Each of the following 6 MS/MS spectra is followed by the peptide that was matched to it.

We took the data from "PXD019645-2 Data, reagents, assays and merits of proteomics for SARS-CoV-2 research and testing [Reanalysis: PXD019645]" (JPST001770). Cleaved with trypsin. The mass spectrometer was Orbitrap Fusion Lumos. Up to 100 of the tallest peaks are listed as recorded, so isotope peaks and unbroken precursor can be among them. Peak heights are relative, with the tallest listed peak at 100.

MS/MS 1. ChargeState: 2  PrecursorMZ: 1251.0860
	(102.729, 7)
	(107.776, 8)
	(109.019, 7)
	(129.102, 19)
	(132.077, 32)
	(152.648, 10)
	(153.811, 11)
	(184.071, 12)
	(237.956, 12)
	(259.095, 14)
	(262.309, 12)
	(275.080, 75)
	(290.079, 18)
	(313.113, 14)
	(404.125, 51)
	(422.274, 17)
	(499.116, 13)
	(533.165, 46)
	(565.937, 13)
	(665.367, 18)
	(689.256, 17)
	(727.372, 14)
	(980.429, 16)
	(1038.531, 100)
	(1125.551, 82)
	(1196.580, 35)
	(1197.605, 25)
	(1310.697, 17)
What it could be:
- NC[Carbamidomethyl]EEVGLFNELASPFENEFKK 0.90
Monoisotopic mass: 2500.1580 Da; Error: -0.2 ppm
Assignments: y1-H2O 129.10; EE internal 259.10; b2 275.08; C[Carbamidomethyl]E internal 290.08; b3 404.13; y3 422.27; b4 533.17; y5 665.37; b6 689.26; y8 1038.53; y9 1125.55; y10 1196.58

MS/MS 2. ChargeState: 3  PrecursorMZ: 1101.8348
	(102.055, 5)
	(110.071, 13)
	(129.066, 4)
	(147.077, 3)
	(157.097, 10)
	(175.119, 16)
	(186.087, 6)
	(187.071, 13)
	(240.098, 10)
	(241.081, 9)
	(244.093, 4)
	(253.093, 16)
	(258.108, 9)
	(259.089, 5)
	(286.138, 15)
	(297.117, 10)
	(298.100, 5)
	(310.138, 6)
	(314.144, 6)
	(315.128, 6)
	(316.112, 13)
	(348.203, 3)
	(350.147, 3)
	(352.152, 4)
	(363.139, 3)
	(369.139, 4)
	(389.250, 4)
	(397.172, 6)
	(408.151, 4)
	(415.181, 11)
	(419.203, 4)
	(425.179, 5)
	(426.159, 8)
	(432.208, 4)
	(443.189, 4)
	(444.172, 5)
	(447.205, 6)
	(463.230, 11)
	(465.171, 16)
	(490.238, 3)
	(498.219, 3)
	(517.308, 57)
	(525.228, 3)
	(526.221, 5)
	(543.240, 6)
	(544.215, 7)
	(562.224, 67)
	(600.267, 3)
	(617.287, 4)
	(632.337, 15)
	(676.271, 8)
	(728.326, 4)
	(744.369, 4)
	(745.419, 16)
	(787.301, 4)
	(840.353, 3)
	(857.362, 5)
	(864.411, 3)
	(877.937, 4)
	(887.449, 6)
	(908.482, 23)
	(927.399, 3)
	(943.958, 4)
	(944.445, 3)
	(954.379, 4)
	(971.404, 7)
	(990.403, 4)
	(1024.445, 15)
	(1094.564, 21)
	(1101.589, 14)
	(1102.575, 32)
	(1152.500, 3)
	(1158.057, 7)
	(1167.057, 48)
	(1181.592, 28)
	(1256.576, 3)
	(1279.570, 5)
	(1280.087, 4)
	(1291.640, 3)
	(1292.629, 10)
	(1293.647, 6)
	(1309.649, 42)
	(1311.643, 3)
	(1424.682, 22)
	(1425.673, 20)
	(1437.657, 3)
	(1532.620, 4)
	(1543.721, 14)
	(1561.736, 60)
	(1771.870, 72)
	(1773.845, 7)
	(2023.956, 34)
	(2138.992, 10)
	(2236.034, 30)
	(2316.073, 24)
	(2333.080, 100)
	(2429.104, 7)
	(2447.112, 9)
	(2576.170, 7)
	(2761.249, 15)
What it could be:
- VGEEQGQENPPDHDPIHDQSWYLDQTLR 0.99
Monoisotopic mass: 3302.4865 Da; Error: -1.2 ppm
Assignments: imm(E) 102.06; imm(H) 110.07; b2 157.10; y1 175.12; QG internal 186.09; GE internal 187.07; EQ-H2O internal 240.10; EN internal 244.09; DH internal 253.09; EQ internal 258.11; b3 286.14; EQG-H2O internal 297.12; PPD internal 310.14; QGQ internal 314.14; EQG internal 315.13; GEE internal 316.11; PIH internal 348.20; WY internal 350.15; y3 389.25; b4-H2O 397.17; b4 415.18; EQGQ internal 443.19; GEEQ internal 444.17; WYL internal 463.23; PDHD internal 465.17; y4 517.31; b5-H2O 525.23; b5 543.24; PPDHD internal 562.22; b6 600.27; y5 632.34; b7 728.33; y6 745.42; b8 857.36; y7 908.48; y15^2 943.96; b9-NH3 954.38; b9 971.40; y8 1094.56; y19^2 1167.06; y9 1181.59; y10-H2O 1291.64; y10-NH3 1292.63; y10 1309.65; y11 1424.68; b14 1532.62; y12-H2O 1543.72; y12 1561.74; y14 1771.87; y16 2023.96; y17 2138.99; y18 2236.03; y19-NH3 2316.07; y19 2333.08; y20-H2O 2429.10; y20 2447.11; y21 2576.17; y23 2761.25

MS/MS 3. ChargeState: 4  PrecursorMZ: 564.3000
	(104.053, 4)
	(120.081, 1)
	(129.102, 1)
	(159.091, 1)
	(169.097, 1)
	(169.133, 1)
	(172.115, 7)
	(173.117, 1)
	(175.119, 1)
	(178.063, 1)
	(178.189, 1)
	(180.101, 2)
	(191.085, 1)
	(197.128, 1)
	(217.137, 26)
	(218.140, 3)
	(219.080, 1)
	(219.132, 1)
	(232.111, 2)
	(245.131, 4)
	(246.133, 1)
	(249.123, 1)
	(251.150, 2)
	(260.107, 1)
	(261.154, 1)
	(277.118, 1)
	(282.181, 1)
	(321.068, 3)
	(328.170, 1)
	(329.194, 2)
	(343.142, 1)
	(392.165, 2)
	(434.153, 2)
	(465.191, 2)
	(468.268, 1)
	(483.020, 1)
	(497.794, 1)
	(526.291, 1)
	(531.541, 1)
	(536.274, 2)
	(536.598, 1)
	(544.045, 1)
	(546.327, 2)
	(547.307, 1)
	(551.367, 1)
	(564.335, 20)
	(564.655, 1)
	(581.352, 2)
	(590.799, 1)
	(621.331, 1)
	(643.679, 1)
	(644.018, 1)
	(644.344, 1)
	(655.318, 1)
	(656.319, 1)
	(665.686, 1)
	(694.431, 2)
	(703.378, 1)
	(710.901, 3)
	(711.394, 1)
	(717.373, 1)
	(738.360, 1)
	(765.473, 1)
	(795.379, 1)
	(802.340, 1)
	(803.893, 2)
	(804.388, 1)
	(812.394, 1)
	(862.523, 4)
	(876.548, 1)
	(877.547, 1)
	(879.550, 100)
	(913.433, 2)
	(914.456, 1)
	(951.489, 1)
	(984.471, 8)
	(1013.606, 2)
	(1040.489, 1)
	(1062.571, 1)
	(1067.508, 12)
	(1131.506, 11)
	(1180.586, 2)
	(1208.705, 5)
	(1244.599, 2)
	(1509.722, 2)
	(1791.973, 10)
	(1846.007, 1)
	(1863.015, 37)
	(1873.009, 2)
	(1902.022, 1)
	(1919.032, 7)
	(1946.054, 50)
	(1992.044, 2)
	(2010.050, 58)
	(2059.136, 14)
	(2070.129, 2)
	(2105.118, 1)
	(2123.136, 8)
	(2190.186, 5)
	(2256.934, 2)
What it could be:
- MIM[Oxidation]ATNRPDTLDPALLRPGR 0.90
Monoisotopic mass: 2253.1722 Da; Error: -0.6 ppm
Assignments: imm(M) 104.05; PA internal 169.10; y1 175.12; M[Oxidation]A-CO internal 191.09; a2 217.14; a2 13C 218.14; M[Oxidation]A internal 219.08; b2 245.13; b2 13C 246.13; PAL internal 282.18; b3-CH4SO 328.17; y3 329.19; b3 392.17; y4-NH3 468.27; y9^2 497.79; y19^4 531.54; PALLR internal 551.37; y5-NH3 581.35; y6-NH3 694.43; y13^2 710.90; y7-NH3 765.47; y8-NH3 862.52; y8 879.55; b8-H2O 913.43; y11 1208.71; y16 1791.97; y17 1863.02; y18-CH4SO 1946.05; y18-H2O 1992.04; y18 2010.05; y19-CH4SO 2059.14; y19-H2O 2105.12; y19 2123.14

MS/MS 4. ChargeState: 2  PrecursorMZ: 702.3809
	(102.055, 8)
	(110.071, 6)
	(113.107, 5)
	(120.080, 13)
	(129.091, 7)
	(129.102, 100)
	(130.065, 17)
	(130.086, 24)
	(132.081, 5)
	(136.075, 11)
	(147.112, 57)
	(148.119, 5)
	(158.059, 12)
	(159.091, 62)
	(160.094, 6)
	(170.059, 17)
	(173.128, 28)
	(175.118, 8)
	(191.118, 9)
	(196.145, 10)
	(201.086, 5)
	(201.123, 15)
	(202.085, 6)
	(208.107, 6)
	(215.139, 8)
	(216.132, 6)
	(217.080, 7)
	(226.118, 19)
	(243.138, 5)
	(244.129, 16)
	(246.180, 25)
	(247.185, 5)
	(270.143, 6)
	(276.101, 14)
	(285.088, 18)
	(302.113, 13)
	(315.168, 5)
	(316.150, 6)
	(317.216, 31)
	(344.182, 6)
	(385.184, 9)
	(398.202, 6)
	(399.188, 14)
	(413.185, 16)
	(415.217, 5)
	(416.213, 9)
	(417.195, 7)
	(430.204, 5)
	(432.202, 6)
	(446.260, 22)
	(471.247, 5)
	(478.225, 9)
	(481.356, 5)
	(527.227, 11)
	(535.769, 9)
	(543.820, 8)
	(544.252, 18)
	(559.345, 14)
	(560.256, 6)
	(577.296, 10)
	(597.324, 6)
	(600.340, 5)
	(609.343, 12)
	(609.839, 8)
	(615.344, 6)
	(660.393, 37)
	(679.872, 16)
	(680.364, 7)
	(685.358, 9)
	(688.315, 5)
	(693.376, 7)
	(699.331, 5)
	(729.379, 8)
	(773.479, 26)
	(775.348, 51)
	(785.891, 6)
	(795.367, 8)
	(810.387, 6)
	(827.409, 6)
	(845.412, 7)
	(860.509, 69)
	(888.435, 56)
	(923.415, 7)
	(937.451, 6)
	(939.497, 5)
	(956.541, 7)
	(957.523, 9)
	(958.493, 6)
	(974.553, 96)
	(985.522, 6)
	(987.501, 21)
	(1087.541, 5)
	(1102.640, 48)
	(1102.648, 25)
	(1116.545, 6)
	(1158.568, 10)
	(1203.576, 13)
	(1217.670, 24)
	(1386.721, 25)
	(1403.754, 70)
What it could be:
- WDKNSLTLEAVK 0.99
Monoisotopic mass: 1402.7456 Da; Error: +1.2 ppm
Assignments: imm(E) 102.06; y1-H2O 129.10; y1-NH3 130.09; y1 147.11; imm(W) 159.09; imm(W) 13C 160.09; SL-CO internal 173.13; EA internal 201.09; SL internal 201.12; LT internal 215.14; DK-CO internal 216.13; DK internal 244.13; y2 246.18; y2 13C 247.19; b2 302.11; NSL internal 315.17; y3 317.22; TLE internal 344.18; b3-NH3 413.19; TLEA internal 415.22; NSLT internal 416.21; b3 430.20; y4 446.26; b8-NH3^2 471.25; b4-NH3 527.23; b9-NH3^2 535.77; b4 544.25; y5 559.35; y11-H2O^2 600.34; y11^2 609.34; y11^2 13C 609.84; y6 660.39; prec-H2O^2 693.38; y7 773.48; b7-H2O 827.41; b7 845.41; y8 860.51; y9-H2O 956.54; y9-NH3 957.52; b8 958.49; y9 974.55; b9 1087.54; y10 1102.65; b10 1158.57; y11 1217.67; prec 1403.75

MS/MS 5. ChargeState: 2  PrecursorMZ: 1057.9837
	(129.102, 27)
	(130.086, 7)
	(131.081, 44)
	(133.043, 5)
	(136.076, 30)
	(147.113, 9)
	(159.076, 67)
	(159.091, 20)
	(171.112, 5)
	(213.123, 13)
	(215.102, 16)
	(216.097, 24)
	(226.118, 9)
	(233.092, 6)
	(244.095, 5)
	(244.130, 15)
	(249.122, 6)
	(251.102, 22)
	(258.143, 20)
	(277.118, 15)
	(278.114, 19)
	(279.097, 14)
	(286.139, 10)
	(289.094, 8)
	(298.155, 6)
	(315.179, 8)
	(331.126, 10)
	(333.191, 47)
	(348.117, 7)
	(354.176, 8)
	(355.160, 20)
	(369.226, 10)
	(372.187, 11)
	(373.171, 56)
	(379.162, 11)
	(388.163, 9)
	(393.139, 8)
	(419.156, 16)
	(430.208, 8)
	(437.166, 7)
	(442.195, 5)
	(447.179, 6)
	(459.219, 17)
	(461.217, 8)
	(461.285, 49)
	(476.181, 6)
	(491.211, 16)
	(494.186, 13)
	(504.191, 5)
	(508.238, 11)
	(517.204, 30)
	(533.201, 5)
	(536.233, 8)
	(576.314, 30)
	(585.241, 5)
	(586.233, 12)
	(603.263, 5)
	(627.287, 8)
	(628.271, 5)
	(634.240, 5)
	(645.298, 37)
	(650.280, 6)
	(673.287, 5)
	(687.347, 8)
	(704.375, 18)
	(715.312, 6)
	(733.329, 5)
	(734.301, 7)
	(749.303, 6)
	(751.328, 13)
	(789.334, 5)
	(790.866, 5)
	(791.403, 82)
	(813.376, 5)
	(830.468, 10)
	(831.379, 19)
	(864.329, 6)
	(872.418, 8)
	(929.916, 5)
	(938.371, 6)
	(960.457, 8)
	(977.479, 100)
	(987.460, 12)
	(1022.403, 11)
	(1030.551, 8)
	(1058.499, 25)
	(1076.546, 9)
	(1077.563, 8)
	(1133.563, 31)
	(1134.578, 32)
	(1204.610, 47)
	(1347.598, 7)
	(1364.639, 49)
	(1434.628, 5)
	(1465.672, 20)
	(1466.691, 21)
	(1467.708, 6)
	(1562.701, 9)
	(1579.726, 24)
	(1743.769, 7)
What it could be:
- SAVDYNTC[Carbamidomethyl]AGVWSQDKWK 0.99
Monoisotopic mass: 2113.9527 Da; Error: +0.1 ppm
Assignments: y1-H2O 129.10; y1-NH3 130.09; a2 131.08; imm(C(cam)) 133.04; imm(Y) 136.08; y1 147.11; b2 159.08; imm(W) 159.09; AV internal 171.11; VD internal 215.10; NT internal 216.10; DK internal 244.13; DY-CO internal 251.10; b3 258.14; YN internal 278.11; DY internal 279.10; AVD internal 286.14; C[Carbamidomethyl]AG internal 289.09; y2-H2O 315.18; SQD internal 331.13; y2 333.19; b4-H2O 355.16; QDK internal 372.19; b4 373.17; YNT internal 379.16; C[Carbamidomethyl]AGV internal 388.16; DYN internal 393.14; DKW internal 430.21; SQDK internal 459.22; y3 461.29; DYNT internal 494.19; a5 508.24; WSQD internal 517.20; b5 536.23; y4 576.31; b6 650.28; y5-NH3 687.35; y5 704.38; b7-NH3 734.30; b7 751.33; y6 791.40; y7-NH3 960.46; y7 977.48; y8 1076.55; y9 1133.56; y10 1204.61; y11-NH3 1347.60; y11 1364.64; y12 1465.67; y13-NH3 1562.70; y13 1579.73

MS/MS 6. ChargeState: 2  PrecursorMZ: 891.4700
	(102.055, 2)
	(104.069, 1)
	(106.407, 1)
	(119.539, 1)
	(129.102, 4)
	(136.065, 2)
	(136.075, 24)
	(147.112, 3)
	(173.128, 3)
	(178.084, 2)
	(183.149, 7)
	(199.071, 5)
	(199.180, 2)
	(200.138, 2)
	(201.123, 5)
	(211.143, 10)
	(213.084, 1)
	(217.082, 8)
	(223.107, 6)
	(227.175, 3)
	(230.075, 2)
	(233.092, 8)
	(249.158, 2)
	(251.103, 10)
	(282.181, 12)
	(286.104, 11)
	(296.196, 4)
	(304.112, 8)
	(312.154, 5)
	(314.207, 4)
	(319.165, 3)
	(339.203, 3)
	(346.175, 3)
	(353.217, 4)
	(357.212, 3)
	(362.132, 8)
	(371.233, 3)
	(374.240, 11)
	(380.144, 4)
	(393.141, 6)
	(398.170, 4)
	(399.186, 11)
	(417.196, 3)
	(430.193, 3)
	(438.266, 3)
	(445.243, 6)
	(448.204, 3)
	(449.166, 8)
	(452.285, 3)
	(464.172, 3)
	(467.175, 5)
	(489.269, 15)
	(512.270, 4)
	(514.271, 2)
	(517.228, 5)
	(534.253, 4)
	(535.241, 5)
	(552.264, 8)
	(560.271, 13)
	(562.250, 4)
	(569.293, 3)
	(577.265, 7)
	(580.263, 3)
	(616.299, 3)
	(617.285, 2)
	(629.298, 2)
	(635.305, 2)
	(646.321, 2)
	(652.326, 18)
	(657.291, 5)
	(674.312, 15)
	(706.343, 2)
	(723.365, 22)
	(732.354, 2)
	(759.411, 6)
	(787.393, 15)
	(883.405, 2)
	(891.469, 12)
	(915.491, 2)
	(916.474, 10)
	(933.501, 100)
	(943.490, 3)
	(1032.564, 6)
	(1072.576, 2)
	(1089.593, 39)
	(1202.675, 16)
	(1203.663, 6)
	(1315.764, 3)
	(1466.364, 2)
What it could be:
- YSESLLGVPIAYDNIK 0.99
Monoisotopic mass: 1780.9247 Da; Error: +0.4 ppm
Assignments: imm(E) 102.06; y1-H2O 129.10; imm(Y) 136.08; y1 147.11; SL-CO internal 173.13; PI-CO internal 183.15; SE-H2O internal 199.07; LL-CO internal 199.18; SL internal 201.12; PI internal 211.14; SE internal 217.08; a2 223.11; LL internal 227.18; DN internal 230.08; b2-H2O 233.09; b2 251.10; PIA internal 282.18; SES-H2O internal 286.10; SLL-H2O internal 296.20; SES internal 304.11; SLL internal 314.21; y3-NH3 357.21; b3-H2O 362.13; y3 374.24; b3 380.14; YDN internal 393.14; SESL internal 417.20; PIAY internal 445.24; b4-H2O 449.17; b4 467.18; y4 489.27; a5 552.26; PIAYD internal 560.27; b5-H2O 562.25; b5 580.26; y5-NH3 635.31; y5 652.33; PIAYDN internal 674.31; y6-NH3 706.34; y6 723.37; b7-H2O 732.35; prec^2 891.47; y8-H2O 915.49; y8-NH3 916.47; y8 933.50; y9 1032.56; y10-NH3 1072.58; y10 1089.59; y11 1202.68; y12 1315.76